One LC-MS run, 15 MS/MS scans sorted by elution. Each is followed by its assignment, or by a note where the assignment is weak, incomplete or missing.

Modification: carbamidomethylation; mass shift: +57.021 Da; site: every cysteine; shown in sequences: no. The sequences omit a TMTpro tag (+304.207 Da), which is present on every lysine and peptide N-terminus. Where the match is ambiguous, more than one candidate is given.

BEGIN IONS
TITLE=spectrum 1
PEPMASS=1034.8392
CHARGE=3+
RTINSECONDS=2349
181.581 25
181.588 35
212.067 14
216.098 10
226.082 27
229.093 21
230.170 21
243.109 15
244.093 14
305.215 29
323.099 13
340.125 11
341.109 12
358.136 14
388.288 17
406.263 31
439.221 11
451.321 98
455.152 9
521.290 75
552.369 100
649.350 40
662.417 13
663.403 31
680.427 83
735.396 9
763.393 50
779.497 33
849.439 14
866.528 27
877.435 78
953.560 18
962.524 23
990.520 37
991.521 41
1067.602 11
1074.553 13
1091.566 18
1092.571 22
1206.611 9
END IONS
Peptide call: TDQNNLTNNENQNNDNSSVQTK as its M+2 isotope (60%) or TDQNNLTN[Deamidated]NENQNNDNSSVQTK as its M+1 isotope (15%) or TDQNNLTNNEN[Deamidated]QNNDNSSVQTK as its M+1 isotope (5%) or TDQNNLTNNENQN[Deamidated]NDNSSVQTK as its M+1 isotope (5%)
Deamidation and a 13C precursor both add about 1 Da.
Ions assigned, taking the likeliest candidate: 451.32 is y1 +K, 552.37 is y2 +T, 680.43 is y3 +Q, 779.50 is y4 +V, 866.53 is y5 +S, 953.56 is y6 +S, 1067.60 is y7 +N, 406.26 is b1 +T, 521.29 is b2 +D, 649.35 is b3 +Q, 763.39 is b4 +N, 877.44 is b5 +N, 990.52 is b6 +L, 1091.57 is b7 +T, 662.42 is y3-18, 663.40 is y3-17, 735.40 is a4, 849.44 is a5, 962.52 is a6, 216.10 is int(TN), 229.09 is int(NN), 243.11 is int(QN), 244.09 is int(DQ), 358.14 is int(DQN), 305.22 is whole tag, 991.52 is b6 iso1, 1092.57 is b7 iso1

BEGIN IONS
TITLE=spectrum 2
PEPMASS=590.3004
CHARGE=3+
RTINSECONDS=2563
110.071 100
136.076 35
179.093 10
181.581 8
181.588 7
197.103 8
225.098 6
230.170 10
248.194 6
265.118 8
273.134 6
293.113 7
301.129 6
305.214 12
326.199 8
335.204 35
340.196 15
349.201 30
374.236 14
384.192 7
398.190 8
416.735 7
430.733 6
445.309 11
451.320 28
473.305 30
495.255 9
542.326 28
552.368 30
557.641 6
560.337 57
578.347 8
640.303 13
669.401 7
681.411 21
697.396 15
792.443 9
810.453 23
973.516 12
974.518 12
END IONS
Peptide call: S[Phospho]VSHYEETK as its M+1 isotope (98%)
Ions assigned: 451.32 is y1 +K, 552.37 is y2 +T, 681.41 is y3 +E, 810.45 is y4 +E, 973.52 is y5 +Y, 398.19 is b4^2+, 792.44 is y4-18, 473.31 is b2-98, 560.34 is b3-98, 640.30 is b3-18, 697.40 is b4-98, 349.20 is b4-98^2+, 430.73 is b5-98^2+, 495.26 is b6-98^2+, 197.10 is int(SH-28), 225.10 is int(SH), 265.12 is int(YE-28), 273.13 is int(HY-28), 293.11 is int(YE), 301.13 is int(HY), 110.07 is immonium H, 136.08 is immonium Y, 305.21 is whole tag, 974.52 is y5 iso1

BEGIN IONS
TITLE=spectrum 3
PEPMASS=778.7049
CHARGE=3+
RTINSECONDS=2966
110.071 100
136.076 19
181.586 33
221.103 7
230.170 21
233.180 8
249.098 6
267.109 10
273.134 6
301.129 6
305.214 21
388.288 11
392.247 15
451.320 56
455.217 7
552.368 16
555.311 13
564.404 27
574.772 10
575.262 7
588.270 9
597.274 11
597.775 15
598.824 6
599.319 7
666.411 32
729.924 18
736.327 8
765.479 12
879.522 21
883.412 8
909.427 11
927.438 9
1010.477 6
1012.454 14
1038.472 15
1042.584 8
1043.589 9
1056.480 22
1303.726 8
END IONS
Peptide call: SYT[Phospho]SSDEHYNVNTK as its M+1 isotope (55%) or SYTS[Phospho]SDEHYNVNTK as its M+1 isotope (25%) or SYTSS[Phospho]DEHYNVNTK as its M+1 isotope (20%)
Localization is not certain.
Ions assigned, taking the likeliest candidate: 451.32 is y1 +K, 552.37 is y2 +T, 666.41 is y3 +N, 765.48 is y4 +V, 879.52 is y5 +N, 1042.58 is y6 +Y, 392.25 is b1 +S, 555.31 is b2 +Y, 736.33 is b3 +T[Phospho], 927.44 is b6-98, 1056.48 is b7-98, 597.27 is b8-98^2+, 249.10 is int(EH-18), 267.11 is int(EH), 273.13 is int(HY-28), 301.13 is int(HY), 110.07 is immonium H, 136.08 is immonium Y, 305.21 is whole tag, 597.78 is b8-98^2+ iso1, 1043.59 is y6 iso1

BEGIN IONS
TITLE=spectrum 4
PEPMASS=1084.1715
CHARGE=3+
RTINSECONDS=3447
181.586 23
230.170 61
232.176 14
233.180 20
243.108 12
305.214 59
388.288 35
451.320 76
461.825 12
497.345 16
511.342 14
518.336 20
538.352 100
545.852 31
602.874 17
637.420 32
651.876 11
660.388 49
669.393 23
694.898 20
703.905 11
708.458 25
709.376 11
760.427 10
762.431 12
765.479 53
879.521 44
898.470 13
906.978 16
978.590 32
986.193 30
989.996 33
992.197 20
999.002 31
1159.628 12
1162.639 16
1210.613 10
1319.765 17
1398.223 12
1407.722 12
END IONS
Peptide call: GRKAS[Phospho]NDSY[Phospho]ENS[Phospho]DVNGAVSK (90%) or GRKAS[Phospho]NDS[Phospho]YENS[Phospho]DVNGAVSK (5%)
Localization is not certain.
Ions assigned, taking the likeliest candidate: 451.32 is y1 +K, 538.35 is y2 +S, 637.42 is y3 +V, 708.46 is y4 +A, 765.48 is y5 +G, 879.52 is y6 +N, 978.59 is y7 +V, 518.34 is b2 +GR, 511.34 is b4^2+ +KA, 709.38 is b7^2+ +S[Phospho]ND, 1162.64 is y9-98, 545.85 is b5-98^2+, 602.87 is b6-98^2+, 1319.77 is b7-98, 660.39 is b7-98^2+, 703.91 is b8-98^2+, 243.11 is int(NGA), 305.21 is whole tag

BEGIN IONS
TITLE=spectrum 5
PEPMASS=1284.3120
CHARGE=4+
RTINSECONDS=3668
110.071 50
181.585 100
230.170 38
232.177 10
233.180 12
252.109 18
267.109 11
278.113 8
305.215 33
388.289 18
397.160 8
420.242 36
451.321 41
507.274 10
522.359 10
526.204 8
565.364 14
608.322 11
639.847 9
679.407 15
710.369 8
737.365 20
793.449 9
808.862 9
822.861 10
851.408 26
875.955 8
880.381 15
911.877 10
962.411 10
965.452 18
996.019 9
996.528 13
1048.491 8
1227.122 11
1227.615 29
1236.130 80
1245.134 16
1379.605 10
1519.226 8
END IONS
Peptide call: DSTENNM[Oxidation]NTDEHNYYNNGNIS[Phospho]SNDLENNIQTNNRNNNK as its M+1 isotope (15%) or DSTENNM[Oxidation]NTDEHNYYNNGNISS[Phospho]NDLENNIQTNNRNNNK as its M+1 isotope (15%) or DSTENNM[Oxidation]NTDEHNY[Phospho]YNNGNISSNDLEN[Deamidated]NIQTNNRNNNK (10%) or DSTENNM[Oxidation]NTDEHNY[Phospho]YNNGNISSNDLENN[Deamidated]IQTNNRNNNK (10%)
Ions assigned, taking the likeliest candidate: 451.32 is y1 +K, 565.36 is y2 +N, 679.41 is y3 +N, 793.45 is y4 +N, 639.85 is y8^2+, 420.24 is b1 +D, 507.27 is b2 +S, 608.32 is b3 +T, 737.37 is b4 +E, 851.41 is b5 +N, 965.45 is b6 +N, 911.88 is b13^2+, 1048.49 is b7-64, 110.07 is immonium H, 305.22 is whole tag

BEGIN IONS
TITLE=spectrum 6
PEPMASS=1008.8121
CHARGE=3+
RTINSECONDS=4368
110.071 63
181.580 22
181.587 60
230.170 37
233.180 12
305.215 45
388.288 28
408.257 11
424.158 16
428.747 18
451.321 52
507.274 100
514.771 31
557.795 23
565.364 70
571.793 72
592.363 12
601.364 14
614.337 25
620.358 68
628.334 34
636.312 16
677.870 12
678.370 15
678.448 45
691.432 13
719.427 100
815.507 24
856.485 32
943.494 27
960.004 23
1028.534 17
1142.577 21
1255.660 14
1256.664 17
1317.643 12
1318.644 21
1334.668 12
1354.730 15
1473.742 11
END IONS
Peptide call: SDIVHGDNIVYS[Phospho]NNS[Phospho]EHLNK as its M+1 isotope (60%) or SDIVHGDNIVY[Phospho]SNNS[Phospho]EHLNK as its M+1 isotope (20%) or SDIVHGDNIVY[Phospho]S[Phospho]NNSEHLNK as its M+1 isotope (20%)
Localization is not certain.
Ions assigned, taking the likeliest candidate: 451.32 is y1 +K, 565.36 is y2 +N, 678.45 is y3 +L, 815.51 is y4 +H, 408.26 is y4^2+, 507.27 is b2 +SD, 620.36 is b3 +I, 719.43 is b4 +V, 856.49 is b5 +H, 428.75 is b5^2+, 1028.53 is b7 +GD, 514.77 is b7^2+, 1142.58 is b8 +N, 571.79 is b8^2+, 1255.66 is b9 +I, 628.33 is b9^2+, 1354.73 is b10 +V, 677.87 is b10^2+, 592.36 is a3, 691.43 is a4, 424.16 is int(HGDN), 110.07 is immonium H, 305.22 is whole tag, 678.37 is b10^2+ iso1, 1256.66 is b9 iso1

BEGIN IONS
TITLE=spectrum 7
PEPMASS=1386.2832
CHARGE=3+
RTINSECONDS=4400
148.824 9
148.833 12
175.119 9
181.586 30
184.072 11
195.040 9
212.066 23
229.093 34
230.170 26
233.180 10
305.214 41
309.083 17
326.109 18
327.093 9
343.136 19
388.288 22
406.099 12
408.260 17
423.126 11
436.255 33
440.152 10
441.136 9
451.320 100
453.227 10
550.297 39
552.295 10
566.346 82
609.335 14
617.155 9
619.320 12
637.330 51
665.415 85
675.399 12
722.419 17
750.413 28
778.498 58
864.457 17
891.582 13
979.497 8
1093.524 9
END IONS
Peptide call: MNSINNDDDNNNNDDNNNNDNNNNNNIIVDK as its M+1 isotope (30%)
Ions assigned: 451.32 is y1 +K, 566.35 is y2 +D, 665.42 is y3 +V, 778.50 is y4 +I, 891.58 is y5 +I, 436.26 is b1 +M, 550.30 is b2 +N, 637.33 is b3 +S, 750.41 is b4 +I, 864.46 is b5 +N, 1093.52 is b7 +ND, 619.32 is b3-18, 408.26 is a1, 609.34 is a3, 722.42 is a4, 229.09 is int(NN), 343.14 is int(NNN), 305.21 is whole tag

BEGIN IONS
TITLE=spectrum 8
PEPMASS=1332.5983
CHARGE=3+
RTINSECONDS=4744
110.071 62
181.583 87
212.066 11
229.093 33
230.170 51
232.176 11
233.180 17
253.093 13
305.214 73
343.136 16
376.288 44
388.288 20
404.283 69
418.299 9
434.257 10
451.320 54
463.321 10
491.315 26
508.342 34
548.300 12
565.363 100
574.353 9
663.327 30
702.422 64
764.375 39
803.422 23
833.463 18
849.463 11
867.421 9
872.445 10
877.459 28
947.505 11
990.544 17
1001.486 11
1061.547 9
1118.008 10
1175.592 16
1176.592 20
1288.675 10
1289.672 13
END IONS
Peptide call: VSM[Oxidation]NDS[Phospho]ELS[Phospho]LNNHDNNNDVIINNNMHGGK as its M+2 isotope (70%)
Ions assigned: 451.32 is y1 +K, 508.34 is y2 +G, 565.36 is y3 +G, 702.42 is y4 +H, 833.46 is y5 +M, 947.51 is y6 +N, 1061.55 is y7 +N, 1175.59 is y8 +N, 1288.68 is y9 +I, 404.28 is b1 +V, 491.32 is b2 +S, 867.42 is b5 +M[Oxidation]ND, 574.35 is b3-64, 803.42 is b5-64, 376.29 is a1, 463.32 is a2, 229.09 is int(NN), 253.09 is int(HD), 343.14 is int(NNN), 110.07 is immonium H, 305.21 is whole tag, 1176.59 is y8 iso1, 1289.67 is y9 iso1

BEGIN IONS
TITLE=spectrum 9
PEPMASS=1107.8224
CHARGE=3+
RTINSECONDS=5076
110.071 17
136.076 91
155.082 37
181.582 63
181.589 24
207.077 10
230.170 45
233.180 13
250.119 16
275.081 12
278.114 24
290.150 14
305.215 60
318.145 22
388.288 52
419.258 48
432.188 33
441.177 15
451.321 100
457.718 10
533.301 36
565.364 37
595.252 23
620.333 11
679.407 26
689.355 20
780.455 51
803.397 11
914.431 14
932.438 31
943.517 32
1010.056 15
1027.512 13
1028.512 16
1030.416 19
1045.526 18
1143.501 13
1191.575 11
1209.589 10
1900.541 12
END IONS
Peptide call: NNSS[Phospho]NEIYSDCNPGYNYYTNNK as its M+2 isotope (95%)
Ions assigned: 451.32 is y1 +K, 565.36 is y2 +N, 679.41 is y3 +N, 780.46 is y4 +T, 943.52 is y5 +Y, 419.26 is b1 +N, 533.30 is b2 +N, 620.33 is b3 +S, 1030.42 is b6 +S[Phospho]NE, 1143.50 is b7 +I, 689.36 is b4-98, 803.40 is b5-98, 932.44 is b6-98, 1045.53 is b7-98, 155.08 is int(PG), 250.12 is int(YN-28), 275.08 is int(CN), 278.11 is int(YN), 318.15 is int(PGY), 432.19 is int(NPGY), 441.18 is int(YNY), 595.25 is int(PGYNY), 136.08 is immonium Y, 305.22 is whole tag

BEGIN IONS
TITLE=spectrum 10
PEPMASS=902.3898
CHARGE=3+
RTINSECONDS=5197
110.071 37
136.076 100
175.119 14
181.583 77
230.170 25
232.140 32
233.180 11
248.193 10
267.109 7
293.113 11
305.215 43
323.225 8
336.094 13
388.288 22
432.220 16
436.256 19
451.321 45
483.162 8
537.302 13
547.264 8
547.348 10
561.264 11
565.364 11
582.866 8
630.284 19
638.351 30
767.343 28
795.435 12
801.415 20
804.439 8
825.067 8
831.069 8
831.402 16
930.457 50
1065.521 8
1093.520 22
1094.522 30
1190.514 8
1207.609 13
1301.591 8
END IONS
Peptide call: MTTYEYILNTS[Phospho]HHS[Phospho]EAEGR as its M+2 isotope (70%) or MTTYEYILNT[Phospho]SHHS[Phospho]EAEGR as its M+2 isotope (30%)
Localization is not certain.
Ions assigned, taking the likeliest candidate: 175.12 is y1 +R, 232.14 is y2 +G, 432.22 is y4 +AE, 561.26 is y5 +E, 436.26 is b1 +M, 537.30 is b2 +T, 638.35 is b3 +T, 801.42 is b4 +Y, 930.46 is b5 +E, 1093.52 is b6 +Y, 630.28 is y6-98, 767.34 is y7-98, 1065.52 is a6, 293.11 is int(YE), 110.07 is immonium H, 136.08 is immonium Y, 305.22 is whole tag, 1094.52 is b6 iso1

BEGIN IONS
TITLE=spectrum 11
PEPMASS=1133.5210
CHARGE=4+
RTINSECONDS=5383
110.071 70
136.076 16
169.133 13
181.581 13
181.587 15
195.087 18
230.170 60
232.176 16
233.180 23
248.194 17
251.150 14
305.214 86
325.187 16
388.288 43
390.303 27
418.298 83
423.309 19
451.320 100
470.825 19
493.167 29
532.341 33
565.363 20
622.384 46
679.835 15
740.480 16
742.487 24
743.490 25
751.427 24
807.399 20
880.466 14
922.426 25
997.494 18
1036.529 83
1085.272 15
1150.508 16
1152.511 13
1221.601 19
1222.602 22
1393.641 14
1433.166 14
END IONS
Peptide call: INCDDNNLEGDSFNVANRNDS[Phospho]IVLHGS[Phospho]NTEEGNK as its M+1 isotope (30%) or INCDDNNLEGDS[Phospho]FNVANRNDSIVLHGS[Phospho]NTEEGNK as its M+1 isotope (30%) or INCDDNNLEGDSFNVANRNDS[Phospho]IVLHGSNT[Phospho]EEGNK as its M+1 isotope (10%) or INCDDNNLEGDS[Phospho]FNVANRNDSIVLHGSNT[Phospho]EEGNK as its M+1 isotope (10%)
Localization is not certain.
Ions assigned, taking the likeliest candidate: 451.32 is y1 +K, 565.36 is y2 +N, 622.38 is y3 +G, 751.43 is y4 +E, 880.47 is y5 +E, 418.30 is b1 +I, 532.34 is b2 +N, 807.40 is b4 +CD, 922.43 is b5 +D, 1150.51 is b7 +NN, 1221.60 is y9-98, 679.84 is y10-98^2+, 390.30 is a1, 195.09 is int(HG), 251.15 is int(LH), 110.07 is immonium H, 305.21 is whole tag, 1222.60 is y9-98 iso1

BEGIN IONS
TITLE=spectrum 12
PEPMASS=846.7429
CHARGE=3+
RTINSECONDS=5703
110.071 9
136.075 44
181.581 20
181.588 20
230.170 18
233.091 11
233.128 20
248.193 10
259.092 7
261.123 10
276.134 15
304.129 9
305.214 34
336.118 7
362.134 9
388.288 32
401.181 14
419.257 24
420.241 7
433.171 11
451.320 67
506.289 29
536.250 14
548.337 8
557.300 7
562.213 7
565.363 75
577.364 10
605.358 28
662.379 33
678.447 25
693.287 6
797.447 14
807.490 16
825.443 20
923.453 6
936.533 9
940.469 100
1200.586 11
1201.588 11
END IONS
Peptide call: NSVGYDPYAS[Phospho]YEEINK as its M+1 isotope (80%) or NSVGYDPYASY[Phospho]EEINK as its M+1 isotope (20%)
Localization is not certain.
Ions assigned, taking the likeliest candidate: 451.32 is y1 +K, 565.36 is y2 +N, 678.45 is y3 +I, 807.49 is y4 +E, 936.53 is y5 +E, 419.26 is b1 +N, 506.29 is b2 +S, 605.36 is b3 +V, 662.38 is b4 +G, 825.44 is b5 +Y, 940.47 is b6 +D, 1200.59 is b8 +PY, 548.34 is y2-17, 577.36 is a3, 797.45 is a5, 233.13 is int(PY-28), 259.09 is int(EE), 261.12 is int(PY), 336.12 is int(GYD), 433.17 is int(GYDP), 136.08 is immonium Y, 305.21 is whole tag, 1201.59 is b8 iso1

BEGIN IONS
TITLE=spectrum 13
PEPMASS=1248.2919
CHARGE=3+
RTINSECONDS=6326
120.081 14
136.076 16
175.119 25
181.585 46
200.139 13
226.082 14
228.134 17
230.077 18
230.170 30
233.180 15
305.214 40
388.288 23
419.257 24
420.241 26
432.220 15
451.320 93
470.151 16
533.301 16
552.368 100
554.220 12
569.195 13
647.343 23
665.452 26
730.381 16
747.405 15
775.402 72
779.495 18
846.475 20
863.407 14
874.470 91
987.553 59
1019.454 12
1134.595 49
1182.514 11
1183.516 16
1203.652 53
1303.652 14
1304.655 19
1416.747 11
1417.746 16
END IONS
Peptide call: NNNQVISDNIQNDNNIINVPS[Phospho]EENITK as its M+1 isotope (55%) or NNNQVISDNIQNDNNIIN[Deamidated]VPS[Phospho]EENITK (35%)
Deamidation and a 13C precursor both add about 1 Da.
Ions assigned, taking the likeliest candidate: 451.32 is y1 +K, 552.37 is y2 +T, 665.45 is y3 +I, 779.50 is y4 +N, 419.26 is b1 +N, 533.30 is b2 +N, 647.34 is b3 +N, 775.40 is b4 +Q, 874.47 is b5 +V, 987.55 is b6 +I, 1303.65 is b9 +SDN, 1416.75 is b10 +I, 1203.65 is y8-98, 747.41 is a4, 846.48 is a5, 200.14 is int(QV-28), 228.13 is int(QV), 230.08 is int(DN), 305.21 is whole tag, 1304.66 is b9 iso1, 1417.75 is b10 iso1

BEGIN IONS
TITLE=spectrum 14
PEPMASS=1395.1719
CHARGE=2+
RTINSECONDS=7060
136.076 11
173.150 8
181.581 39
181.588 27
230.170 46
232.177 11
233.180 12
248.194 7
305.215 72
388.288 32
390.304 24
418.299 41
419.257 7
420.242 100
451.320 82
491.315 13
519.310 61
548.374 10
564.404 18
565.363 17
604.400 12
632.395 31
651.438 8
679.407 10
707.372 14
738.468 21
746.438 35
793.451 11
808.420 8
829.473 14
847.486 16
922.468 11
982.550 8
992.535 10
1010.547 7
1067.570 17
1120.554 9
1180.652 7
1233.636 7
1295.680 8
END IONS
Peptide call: DVLNTYGIDYLS[Phospho]EENNNK (98%)
Ions assigned: 451.32 is y1 +K, 565.36 is y2 +N, 679.41 is y3 +N, 793.45 is y4 +N, 420.24 is b1 +D, 519.31 is b2 +V, 632.40 is b3 +L, 746.44 is b4 +N, 847.49 is b5 +T, 1010.55 is b6 +Y, 1067.57 is b7 +G, 1180.65 is b8 +I, 1295.68 is b9 +D, 1120.55 is y7-98, 1233.64 is y8-98, 829.47 is b5-18, 992.54 is b6-18, 491.32 is a2, 604.40 is a3, 982.55 is a6, 136.08 is immonium Y, 305.22 is whole tag

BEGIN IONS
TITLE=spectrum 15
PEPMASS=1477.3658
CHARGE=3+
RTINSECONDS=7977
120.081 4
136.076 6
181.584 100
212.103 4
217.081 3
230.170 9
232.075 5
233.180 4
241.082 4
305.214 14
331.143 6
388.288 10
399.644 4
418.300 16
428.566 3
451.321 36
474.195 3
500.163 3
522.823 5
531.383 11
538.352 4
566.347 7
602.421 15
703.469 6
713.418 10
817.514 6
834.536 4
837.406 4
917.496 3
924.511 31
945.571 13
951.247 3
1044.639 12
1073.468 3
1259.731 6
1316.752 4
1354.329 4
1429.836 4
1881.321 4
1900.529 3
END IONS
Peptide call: LLATNQVSGAGLASEEDGVVYACVAQGEES[Phospho]DPNFDK as its M+1 isotope (50%) or LLATNQVSGAGLAS[Phospho]EEDGVVYACVAQGEESDPNFDK as its M+1 isotope (15%) or LLATNQVSGAGLASEEDGVVY[Phospho]ACVAQGEESDPNFDK as its M+1 isotope (10%) or LLATNQVSGAGLAS[Phospho]EEDGVVYACVAQ[Deamidated]GEESDPNFDK (10%)
Ions assigned, taking the likeliest candidate: 451.32 is y1 +K, 566.35 is y2 +D, 713.42 is y3 +F, 924.51 is y5 +PN, 418.30 is b1 +L, 531.38 is b2 +L, 602.42 is b3 +A, 703.47 is b4 +T, 817.51 is b5 +N, 945.57 is b6 +Q, 1044.64 is b7 +V, 1259.73 is b10 +SGA, 1316.75 is b11 +G, 1429.84 is b12 +L, 212.10 is int(PN), 217.08 is int(SE), 232.08 is int(AC), 331.14 is int(ACV), 474.20 is int(DPNF), 120.08 is immonium F, 136.08 is immonium Y, 305.21 is whole tag

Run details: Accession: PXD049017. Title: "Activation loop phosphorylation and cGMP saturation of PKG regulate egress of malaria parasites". The specimen is from Plasmodium falciparum 3D7. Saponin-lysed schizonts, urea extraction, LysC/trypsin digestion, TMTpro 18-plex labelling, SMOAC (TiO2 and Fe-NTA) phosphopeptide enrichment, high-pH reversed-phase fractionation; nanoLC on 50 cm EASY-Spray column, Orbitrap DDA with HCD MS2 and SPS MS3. Digestion protease: trypsin. Instrument: Orbitrap Eclipse, HCD.